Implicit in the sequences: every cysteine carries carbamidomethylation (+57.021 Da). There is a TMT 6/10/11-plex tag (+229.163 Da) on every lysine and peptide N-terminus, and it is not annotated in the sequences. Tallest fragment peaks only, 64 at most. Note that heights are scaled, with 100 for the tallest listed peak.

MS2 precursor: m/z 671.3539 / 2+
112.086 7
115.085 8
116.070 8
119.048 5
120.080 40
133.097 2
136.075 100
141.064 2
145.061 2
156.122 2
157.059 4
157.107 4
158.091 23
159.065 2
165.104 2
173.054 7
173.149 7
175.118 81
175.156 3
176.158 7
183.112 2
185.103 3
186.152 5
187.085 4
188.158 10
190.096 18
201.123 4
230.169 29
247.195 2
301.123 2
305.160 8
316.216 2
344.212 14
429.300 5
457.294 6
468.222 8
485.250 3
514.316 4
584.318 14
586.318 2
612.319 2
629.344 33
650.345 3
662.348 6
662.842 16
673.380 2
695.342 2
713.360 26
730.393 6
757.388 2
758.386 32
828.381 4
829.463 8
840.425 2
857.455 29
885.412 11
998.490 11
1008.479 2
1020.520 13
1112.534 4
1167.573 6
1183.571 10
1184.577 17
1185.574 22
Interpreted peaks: Imm-Y at 136.08; y1 at 175.12; Imm-F at 120.08; b4 at 629.34; b5 at 758.39; tag ion at 230.17; b6 at 857.46; y5 at 713.36; y1-NH3 at 158.09; precursor-NH3 2+ at 662.84; y4 at 584.32; b1 at 344.21; b7 at 1020.52; y8 at 998.49; y7 at 885.41; y2-NH3 at 305.16; y3-NH3 at 468.22; a6 at 829.46; internal GD at 173.05; Imm-R-NH3 at 112.09; a5 at 730.39; precursor-H2O 2+ at 662.35; b8 at 1167.57; b2 at 457.29; a2 at 429.30; b3 at 514.32; y1-H2O at 157.11; y6 at 828.38; y3 at 485.25; b4-NH3 at 612.32; internal GD-CO at 145.06; y5-H2O at 695.34; a1 at 316.22; b6-NH3 at 840.43
Peptide: NLGDEVYFR [99%]
Monoisotopic mass: 1340.6928 Da; Mass error: +0.4 ppm; Bonds covered: 8 of 8; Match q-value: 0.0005; Precursor neutral mass: 1340.693 Da; Residues the ladder does not order: none

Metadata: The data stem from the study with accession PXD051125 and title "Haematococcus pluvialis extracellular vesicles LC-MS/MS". Sample details: organism: Haematococcus pluvialis; material: extracellular vesicles from culture medium; treatment: high light (350 µmol/m2/s) and sodium acetate (45 mM) stress; extract: exosome protein extraction kit, tryptic peptides; method: TMT labelling, HPLC fractionation, LC-MS/MS. The proteins had been digested by trypsin.